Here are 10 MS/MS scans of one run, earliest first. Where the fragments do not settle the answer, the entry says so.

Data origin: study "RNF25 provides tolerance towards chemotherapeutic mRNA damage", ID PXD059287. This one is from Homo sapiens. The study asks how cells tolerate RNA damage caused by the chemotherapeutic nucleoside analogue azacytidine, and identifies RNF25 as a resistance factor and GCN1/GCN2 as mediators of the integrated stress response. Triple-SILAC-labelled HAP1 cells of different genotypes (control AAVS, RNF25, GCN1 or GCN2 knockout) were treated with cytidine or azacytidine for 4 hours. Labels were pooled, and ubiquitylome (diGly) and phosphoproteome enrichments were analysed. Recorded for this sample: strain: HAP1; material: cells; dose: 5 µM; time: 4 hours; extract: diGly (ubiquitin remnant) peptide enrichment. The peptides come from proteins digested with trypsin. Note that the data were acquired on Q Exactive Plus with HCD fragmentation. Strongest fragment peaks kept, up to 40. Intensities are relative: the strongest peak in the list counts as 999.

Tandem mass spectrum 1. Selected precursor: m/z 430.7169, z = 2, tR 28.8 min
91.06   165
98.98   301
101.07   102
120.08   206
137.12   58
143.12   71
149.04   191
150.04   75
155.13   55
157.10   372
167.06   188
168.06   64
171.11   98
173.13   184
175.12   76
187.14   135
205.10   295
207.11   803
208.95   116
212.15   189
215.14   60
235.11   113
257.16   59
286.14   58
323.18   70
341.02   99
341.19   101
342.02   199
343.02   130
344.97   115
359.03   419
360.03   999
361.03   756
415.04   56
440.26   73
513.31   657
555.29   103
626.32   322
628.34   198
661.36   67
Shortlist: {"SFADVEGK(+8)": "almost certain, 99%"}
Assigned peaks:
  120.08 imm F
  137.12 y1-H2O
  155.13 y1
  207.11 a2
  212.15 y2
  235.11 b2
  286.14 int(ADV)
  323.18 y3-H2O
  341.19 y3
  440.26 y4
  555.29 y5
  626.32 y6

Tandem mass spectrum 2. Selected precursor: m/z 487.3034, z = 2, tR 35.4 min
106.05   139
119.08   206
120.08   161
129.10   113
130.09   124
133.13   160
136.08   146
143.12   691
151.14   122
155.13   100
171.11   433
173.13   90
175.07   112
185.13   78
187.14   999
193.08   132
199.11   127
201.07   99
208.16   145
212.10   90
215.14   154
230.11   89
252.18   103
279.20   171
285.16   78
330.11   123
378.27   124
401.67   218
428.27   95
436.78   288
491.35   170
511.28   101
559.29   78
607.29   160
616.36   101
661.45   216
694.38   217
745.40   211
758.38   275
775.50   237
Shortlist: {"TPNGIIVAGK(+4)": "almost certain, 99%"}
Assigned peaks:
  133.13 y1-H2O
  151.14 y1
  171.11 a2
  199.11 b2
  208.16 y2
  279.20 y3
  285.16 a3
  378.27 y4
  428.27 y9-NH3²⁺
  436.78 y9²⁺
  491.35 y5
  661.45 y7
  775.50 y8

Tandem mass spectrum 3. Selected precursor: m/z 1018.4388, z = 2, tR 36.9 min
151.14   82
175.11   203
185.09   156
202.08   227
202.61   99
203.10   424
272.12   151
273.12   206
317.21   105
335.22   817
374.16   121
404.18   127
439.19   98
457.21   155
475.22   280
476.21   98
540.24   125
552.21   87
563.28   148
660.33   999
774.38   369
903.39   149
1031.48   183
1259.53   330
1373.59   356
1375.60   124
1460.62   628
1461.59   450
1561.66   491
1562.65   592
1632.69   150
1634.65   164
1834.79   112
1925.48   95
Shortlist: {"TTSNATSNC[+125.0477]QENPC[+125.0477]PSK[+4.0251]": "highly likely, 90%"}
Assigned peaks:
  151.14 y1
  175.11 a2
  185.09 b2-H2O
  202.08 int(SN)
  203.10 b2
  272.12 b3-H2O
  273.12 int(SNA)
  317.21 y3-H2O
  335.22 y3
  404.18 b4
  457.21 b5-H2O
  475.22 b5
  563.28 y4
  660.33 y5
  774.38 y6
  1031.48 y8
  1259.53 y9
  1373.59 y10
  1460.62 y11
  1561.66 y12
  1562.65 y12 M+1
  1632.69 y13

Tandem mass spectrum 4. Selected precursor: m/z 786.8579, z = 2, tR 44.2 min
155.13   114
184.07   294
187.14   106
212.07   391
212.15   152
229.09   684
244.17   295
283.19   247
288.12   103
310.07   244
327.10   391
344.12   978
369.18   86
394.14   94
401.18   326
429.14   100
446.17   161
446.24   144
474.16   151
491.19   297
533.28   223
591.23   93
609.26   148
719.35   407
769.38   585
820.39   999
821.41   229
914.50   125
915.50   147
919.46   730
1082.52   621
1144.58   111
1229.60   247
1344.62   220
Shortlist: {"NNDFYVTGESYAGK(+8)": "almost certain, 99%"}
Assigned peaks:
  155.13 y1
  212.07 b2-NH3
  212.15 y2
  229.09 b2
  283.19 y3
  327.10 b3-NH3
  344.12 b3
  474.16 b4-NH3
  491.19 b4
  533.28 y5
  719.35 y7
  820.39 y8
  919.46 y9
  1082.52 y10
  1229.60 y11
  1344.62 y12

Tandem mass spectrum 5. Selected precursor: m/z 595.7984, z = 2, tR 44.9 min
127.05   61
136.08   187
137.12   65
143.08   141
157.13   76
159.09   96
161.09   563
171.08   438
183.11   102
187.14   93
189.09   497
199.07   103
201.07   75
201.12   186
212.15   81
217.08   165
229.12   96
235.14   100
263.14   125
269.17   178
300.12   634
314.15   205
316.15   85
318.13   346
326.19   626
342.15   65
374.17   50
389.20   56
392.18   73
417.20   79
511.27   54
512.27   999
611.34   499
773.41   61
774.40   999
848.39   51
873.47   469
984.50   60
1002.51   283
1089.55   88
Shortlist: {"TSEVYVWGGGK(+8)": "almost certain, 99%"}
Assigned peaks:
  136.08 imm Y
  137.12 y1-H2O
  159.09 imm W
  161.09 a2
  171.08 b2-H2O
  189.09 b2
  199.07 int(SE-H2O)
  201.12 int(EV-CO)
  212.15 y2
  217.08 int(SE)
  229.12 int(EV)
  235.14 int(VY-CO)
  263.14 int(VY)
  269.17 y3
  300.12 b3-H2O
  316.15 int(SEV)
  318.13 b3
  326.19 y4
  374.17 int(EVY-H2O)
  389.20 a4
  392.18 int(EVY)
  417.20 b4
  512.27 y5
  611.34 y6
  774.40 y7
  873.47 y8
  984.50 y9-H2O
  1002.51 y9
  1089.55 y10

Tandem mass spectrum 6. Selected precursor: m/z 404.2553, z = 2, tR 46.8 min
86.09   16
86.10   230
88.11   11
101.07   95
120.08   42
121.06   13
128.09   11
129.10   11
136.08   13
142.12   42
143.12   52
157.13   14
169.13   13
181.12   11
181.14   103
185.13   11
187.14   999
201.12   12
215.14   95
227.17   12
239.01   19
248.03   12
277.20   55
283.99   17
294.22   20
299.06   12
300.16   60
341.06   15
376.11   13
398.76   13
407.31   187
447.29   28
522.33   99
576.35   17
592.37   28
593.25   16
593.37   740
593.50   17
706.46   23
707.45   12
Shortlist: {"TIADIIR(+6)": "highly likely, 85%", "TLADLIR(+6)": "less likely, 10%"}
Leucine and isoleucine cannot be told apart here.
Assigned peaks, taking the likeliest candidate:
  86.10 imm L/I
  157.13 int(IA-CO)
  181.14 y1
  185.13 int(IA)
  187.14 a2
  215.14 b2
  227.17 int(II)
  277.20 y2-NH3
  294.22 y2
  300.16 int(IAD)
  407.31 y3
  522.33 y4
  576.35 y5-NH3
  593.37 y5
  706.46 y6

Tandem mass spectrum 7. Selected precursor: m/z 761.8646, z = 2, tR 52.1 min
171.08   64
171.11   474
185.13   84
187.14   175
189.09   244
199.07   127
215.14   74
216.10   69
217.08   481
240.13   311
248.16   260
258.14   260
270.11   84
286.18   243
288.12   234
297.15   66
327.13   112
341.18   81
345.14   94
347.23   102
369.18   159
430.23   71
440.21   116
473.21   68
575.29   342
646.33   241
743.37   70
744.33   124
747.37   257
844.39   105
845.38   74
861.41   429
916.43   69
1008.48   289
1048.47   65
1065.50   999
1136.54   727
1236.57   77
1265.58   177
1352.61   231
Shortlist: {"GLSEAGFNTAC[+125.0477]VTK": "highly likely, 90%"}
Assigned peaks:
  171.11 b2
  189.09 int(SE-CO)
  199.07 int(SE-H2O)
  216.10 int(NT)
  217.08 int(SE)
  240.13 b3-H2O
  248.16 y2
  258.14 b3
  270.11 int(SEA-H2O)
  288.12 int(SEA)
  345.14 int(SEAG)
  347.23 y3
  369.18 b4-H2O
  440.21 b5-H2O
  575.29 y4
  646.33 y5
  747.37 y6
  844.39 y7-NH3
  861.41 y7
  1008.48 y8
  1065.50 y9
  1136.54 y10
  1265.58 y11
  1352.61 y12

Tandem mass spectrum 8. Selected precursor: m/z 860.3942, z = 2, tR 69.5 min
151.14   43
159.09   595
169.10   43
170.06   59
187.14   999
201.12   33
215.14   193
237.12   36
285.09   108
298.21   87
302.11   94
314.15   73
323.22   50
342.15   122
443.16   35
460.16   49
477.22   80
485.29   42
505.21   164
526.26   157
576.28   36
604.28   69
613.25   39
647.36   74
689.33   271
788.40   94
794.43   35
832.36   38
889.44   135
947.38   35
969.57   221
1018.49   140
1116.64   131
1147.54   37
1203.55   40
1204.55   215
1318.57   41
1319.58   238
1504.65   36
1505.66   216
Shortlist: {"TIWDGEETVYC[+125.0477]FK[+4.0251]": "highly likely, 90%"}
Assigned peaks:
  151.14 y1
  159.09 imm W
  187.14 a2
  201.12 int(TV)
  215.14 b2
  298.21 y2
  302.11 int(WD)
  526.26 y3
  689.33 y4
  788.40 y5
  889.44 y6
  1018.49 y7
  1147.54 y8
  1204.55 y9
  1319.58 y10
  1505.66 y11

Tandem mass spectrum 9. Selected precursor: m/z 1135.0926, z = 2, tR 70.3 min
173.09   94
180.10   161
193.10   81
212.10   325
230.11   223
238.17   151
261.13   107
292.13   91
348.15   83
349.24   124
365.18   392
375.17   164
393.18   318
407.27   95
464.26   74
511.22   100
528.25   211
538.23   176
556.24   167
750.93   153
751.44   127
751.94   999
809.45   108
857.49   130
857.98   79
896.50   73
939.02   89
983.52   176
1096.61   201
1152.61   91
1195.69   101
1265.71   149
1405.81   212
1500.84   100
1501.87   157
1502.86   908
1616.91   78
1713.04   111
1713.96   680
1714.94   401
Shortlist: {"TAGYYPNPPLVLSSDETLISK(+4)": "highly likely, 90%"}
Assigned peaks:
  173.09 b2
  212.10 b3-H2O
  230.11 b3
  238.17 y2
  261.13 int(YP)
  292.13 int(AGY)
  365.18 a4
  375.17 b4-H2O
  393.18 b4
  407.27 int(PPLV)
  528.25 a5
  538.23 b5-H2O
  556.24 b5
  751.94 y14²⁺
  809.45 y7
  857.49 y16²⁺
  939.02 y17²⁺
  983.52 y9
  1096.61 y10
  1405.81 y13
  1502.86 y14
  1616.91 y15
  1713.96 y16

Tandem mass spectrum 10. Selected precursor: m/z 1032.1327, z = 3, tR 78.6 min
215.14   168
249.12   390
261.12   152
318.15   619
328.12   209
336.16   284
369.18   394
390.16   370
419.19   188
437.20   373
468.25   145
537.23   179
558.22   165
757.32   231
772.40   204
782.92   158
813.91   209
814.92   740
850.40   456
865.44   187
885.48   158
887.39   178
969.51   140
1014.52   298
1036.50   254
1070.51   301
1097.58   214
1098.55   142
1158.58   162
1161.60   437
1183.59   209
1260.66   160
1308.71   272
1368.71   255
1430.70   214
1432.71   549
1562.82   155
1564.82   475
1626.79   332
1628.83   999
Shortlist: {"TLDPDDMVYC[+125.0477]GIYDNALDNDNYNLAK[+4.0251]": "about even, 55%"}
Assigned peaks:
  215.14 b2
  887.39 b8
  1070.51 y9
  1183.59 y10